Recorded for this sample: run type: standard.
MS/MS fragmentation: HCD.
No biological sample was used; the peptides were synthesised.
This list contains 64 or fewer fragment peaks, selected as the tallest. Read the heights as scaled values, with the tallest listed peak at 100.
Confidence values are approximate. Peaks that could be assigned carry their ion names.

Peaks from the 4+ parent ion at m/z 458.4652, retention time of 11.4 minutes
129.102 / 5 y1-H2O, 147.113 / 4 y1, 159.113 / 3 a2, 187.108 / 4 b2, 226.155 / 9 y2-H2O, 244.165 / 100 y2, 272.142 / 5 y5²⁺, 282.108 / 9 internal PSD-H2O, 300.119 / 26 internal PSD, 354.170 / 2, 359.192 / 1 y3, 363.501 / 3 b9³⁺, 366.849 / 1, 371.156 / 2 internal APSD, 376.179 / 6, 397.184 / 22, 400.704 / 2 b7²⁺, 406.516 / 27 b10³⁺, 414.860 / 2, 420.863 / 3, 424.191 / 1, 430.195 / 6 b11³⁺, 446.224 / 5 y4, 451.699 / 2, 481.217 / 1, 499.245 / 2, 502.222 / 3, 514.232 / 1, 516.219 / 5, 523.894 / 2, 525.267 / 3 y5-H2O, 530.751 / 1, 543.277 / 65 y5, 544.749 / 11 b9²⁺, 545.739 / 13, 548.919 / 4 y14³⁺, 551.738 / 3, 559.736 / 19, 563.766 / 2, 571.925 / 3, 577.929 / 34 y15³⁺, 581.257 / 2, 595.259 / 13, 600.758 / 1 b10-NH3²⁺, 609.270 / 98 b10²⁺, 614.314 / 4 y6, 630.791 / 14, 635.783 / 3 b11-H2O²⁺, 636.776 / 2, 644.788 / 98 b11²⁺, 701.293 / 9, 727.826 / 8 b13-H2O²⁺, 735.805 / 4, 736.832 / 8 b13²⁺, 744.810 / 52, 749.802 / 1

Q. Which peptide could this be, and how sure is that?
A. VSEGRRDQC[Carbamidomethyl]EAPSDPK, 0.99

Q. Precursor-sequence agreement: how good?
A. Taking 458.4654 as the calculated m/z, the error equals -0.5 ppm.

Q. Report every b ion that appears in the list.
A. b2, b7, b9, b10, b11 and b13.

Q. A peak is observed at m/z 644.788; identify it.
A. The peak at m/z 644.788 belongs to b11²⁺, i.e. the first 11 residues (VSEGRRDQCEA), charge 2+.